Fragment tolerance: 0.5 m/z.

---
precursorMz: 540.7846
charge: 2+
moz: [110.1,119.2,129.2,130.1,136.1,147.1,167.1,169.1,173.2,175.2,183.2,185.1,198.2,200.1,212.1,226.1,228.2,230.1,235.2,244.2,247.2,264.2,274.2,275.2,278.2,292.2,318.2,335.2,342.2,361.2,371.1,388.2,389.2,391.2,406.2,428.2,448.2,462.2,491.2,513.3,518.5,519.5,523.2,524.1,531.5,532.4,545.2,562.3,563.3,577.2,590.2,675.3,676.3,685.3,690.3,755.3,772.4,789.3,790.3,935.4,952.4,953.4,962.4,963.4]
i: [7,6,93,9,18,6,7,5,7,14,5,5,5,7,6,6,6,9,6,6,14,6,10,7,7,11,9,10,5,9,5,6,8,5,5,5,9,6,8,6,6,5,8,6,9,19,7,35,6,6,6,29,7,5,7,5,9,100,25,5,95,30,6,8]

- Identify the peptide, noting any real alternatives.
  {"KYNINIC(cam)R": 0.99}

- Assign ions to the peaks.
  [(136.1, "imm(Y)"), (175.2, "y1"), (264.2, "a2"), (274.2, "b2-H2O"), (292.2, "b2"), (318.2, "y2-NH3"), (335.2, "y2"), (388.2, "b3-H2O"), (389.2, "b3-NH3"), (406.2, "b3"), (448.2, "y3"), (491.2, "a4"), (545.2, "y4-NH3"), (562.3, "y4"), (563.3, "y4 M+1"), (675.3, "y5"), (676.3, "y5 M+1"), (772.4, "y6-NH3"), (789.3, "y6"), (790.3, "y6 M+1"), (935.4, "y7-NH3"), (952.4, "y7"), (953.4, "y7 M+1")]